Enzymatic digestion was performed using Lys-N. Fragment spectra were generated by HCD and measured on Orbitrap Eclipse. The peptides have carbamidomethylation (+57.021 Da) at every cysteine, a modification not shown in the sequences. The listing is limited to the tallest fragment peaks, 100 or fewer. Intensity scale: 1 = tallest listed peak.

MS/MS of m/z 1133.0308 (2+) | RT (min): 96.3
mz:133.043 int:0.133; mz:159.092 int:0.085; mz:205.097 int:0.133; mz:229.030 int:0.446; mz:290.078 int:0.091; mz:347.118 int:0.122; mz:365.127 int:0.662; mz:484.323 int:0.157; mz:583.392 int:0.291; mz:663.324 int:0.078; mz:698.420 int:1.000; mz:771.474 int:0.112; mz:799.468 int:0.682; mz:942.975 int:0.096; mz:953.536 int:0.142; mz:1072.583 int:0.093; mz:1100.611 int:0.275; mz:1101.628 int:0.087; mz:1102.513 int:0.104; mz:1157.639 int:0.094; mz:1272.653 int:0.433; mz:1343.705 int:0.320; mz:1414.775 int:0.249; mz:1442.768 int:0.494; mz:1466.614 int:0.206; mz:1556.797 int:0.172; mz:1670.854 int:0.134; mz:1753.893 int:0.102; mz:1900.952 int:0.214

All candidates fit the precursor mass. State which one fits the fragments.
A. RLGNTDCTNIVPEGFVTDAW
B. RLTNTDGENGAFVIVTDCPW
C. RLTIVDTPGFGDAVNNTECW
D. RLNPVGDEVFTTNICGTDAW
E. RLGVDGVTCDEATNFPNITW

RLTIVDTPGFGDAVNNTECW, listed as C. Matched b and y ion counts: 1 for A, 1 for B, 16 for C, 2 for D and 1 for E.

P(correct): 99%
Interpreted peaks: 133.043 -> imm(C(cam)), 159.092 -> imm(W), 205.097 -> y1, 290.078 -> int. EC, 347.118 -> y2-H2O, 365.127 -> y2, 484.323 -> b4, 583.392 -> b5, 698.420 -> b6, 771.474 -> a7, 799.468 -> b7, 953.536 -> b9, 1100.611 -> b10, 1157.639 -> b11, 1272.653 -> b12, 1343.705 -> b13, 1414.775 -> a14, 1442.768 -> b14, 1466.614 -> y13, 1556.797 -> b15, 1670.854 -> b16, 1753.893 -> b17-H2O, 1900.952 -> b18